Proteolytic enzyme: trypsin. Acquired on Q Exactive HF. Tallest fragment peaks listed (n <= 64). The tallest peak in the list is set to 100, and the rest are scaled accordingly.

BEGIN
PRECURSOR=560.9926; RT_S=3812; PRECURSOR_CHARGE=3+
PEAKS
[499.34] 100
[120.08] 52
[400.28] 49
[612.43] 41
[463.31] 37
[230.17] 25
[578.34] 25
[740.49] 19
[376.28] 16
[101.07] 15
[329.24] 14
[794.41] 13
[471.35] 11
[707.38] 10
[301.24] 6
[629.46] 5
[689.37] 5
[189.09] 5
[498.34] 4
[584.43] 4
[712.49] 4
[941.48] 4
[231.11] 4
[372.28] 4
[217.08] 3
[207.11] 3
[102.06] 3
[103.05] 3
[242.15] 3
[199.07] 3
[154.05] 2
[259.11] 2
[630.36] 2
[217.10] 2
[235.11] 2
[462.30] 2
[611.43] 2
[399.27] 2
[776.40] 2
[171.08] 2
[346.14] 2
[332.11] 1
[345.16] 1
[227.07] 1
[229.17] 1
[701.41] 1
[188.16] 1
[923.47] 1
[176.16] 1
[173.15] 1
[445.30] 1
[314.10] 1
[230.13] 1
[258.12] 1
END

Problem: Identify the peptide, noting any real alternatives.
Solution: (tmt)-VAVIQFSEDSK(tmt) (prob. 0.99)

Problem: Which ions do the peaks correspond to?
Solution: 101.07 (imm Q), 102.06 (imm E), 120.08 (imm F), 189.09 (internal-SE-CO), 199.07 (internal-SE-H2O), 207.11 (internal-FS-CO), 217.08 (internal-SE), 217.10 (internal-FS-H2O), 230.17 (intact tag), 235.11 (internal-FS), 242.15 (internal-IQ), 301.24 (a1+), 314.10 (internal-SED-H2O), 329.24 (b1+), 332.11 (internal-SED), 372.28 (a2+), 376.28 (y1+), 400.28 (b2+), 445.30 (y2-H2O+), 463.31 (y2+), 471.35 (a3+), 499.34 (b3+), 578.34 (y3+), 584.43 (a4+), 612.43 (b4+), 689.37 (y4-H2O+), 707.38 (y4+), 712.49 (a5+), 740.49 (b5+), 776.40 (y5-H2O+), 794.41 (y5+), 923.47 (y6-H2O+), 941.48 (y6+)

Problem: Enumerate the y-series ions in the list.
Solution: y1, y2, y3, y4, y5 and y6.

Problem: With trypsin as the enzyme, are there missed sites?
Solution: There are none.

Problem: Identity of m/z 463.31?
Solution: The ion observed at m/z 463.31 is y2+. It represents the last 2 residues (SK), charge 1+.